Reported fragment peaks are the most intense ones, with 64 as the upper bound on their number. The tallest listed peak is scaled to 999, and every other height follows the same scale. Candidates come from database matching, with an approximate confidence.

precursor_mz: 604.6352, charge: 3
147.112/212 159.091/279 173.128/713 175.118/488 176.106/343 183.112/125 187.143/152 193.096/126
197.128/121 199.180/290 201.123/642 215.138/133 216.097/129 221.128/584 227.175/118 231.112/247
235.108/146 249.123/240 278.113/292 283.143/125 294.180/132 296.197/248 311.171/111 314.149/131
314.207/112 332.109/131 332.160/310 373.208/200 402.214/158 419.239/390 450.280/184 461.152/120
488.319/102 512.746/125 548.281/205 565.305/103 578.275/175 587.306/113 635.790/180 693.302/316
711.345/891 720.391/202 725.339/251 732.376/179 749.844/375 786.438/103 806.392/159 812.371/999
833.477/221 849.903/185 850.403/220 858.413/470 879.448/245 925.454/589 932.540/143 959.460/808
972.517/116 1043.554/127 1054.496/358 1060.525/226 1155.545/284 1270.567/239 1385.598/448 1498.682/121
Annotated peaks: y6+ = 812.371 | a2+ = 173.128 | b2+ = 201.123 | y7+ = 925.454 | y1+ = 175.118 | y11+ = 1385.598 | y12++ = 749.844 | y8+ = 1054.496 | y11++ = 693.302 | int(LL-CO) = 199.180 | y9+ = 1155.545 | y5+ = 725.339 | b3-H2O+ = 296.197 | y10+ = 1270.567 | y14++ isotope = 850.403 | y4-NH3+ = 548.281 | y14++ = 849.903 | y3+ = 450.280 | y10++ = 635.790 | y9++ = 578.275 | y13++ = 806.392 | int(DDT) = 332.109 | b2-H2O+ = 183.112 | y12+ = 1498.682 | int(DDTE) = 461.152 | int(LL) = 227.175 | b3+ = 314.207 | y4+ = 565.305
Peptide: ISLLDDTELSC[Carbamidomethyl]DFKR (99%)
Formula: C77H126N20O28S
Calculated monoisotopic mass: 1810.8771 Da
Precursor mass error: +3.7 ppm
Backbone bonds with an ion: 13 of 14
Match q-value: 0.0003
Neutral mass: 1810.884 Da

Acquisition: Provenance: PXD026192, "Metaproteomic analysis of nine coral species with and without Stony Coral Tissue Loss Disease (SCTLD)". The sample: organism: Dichocoenia stokesii; material: coral nubbin (tissue with skeleton). The protein sample was treated with trypsin for digestion. These spectra were measured on Orbitrap Fusion Lumos.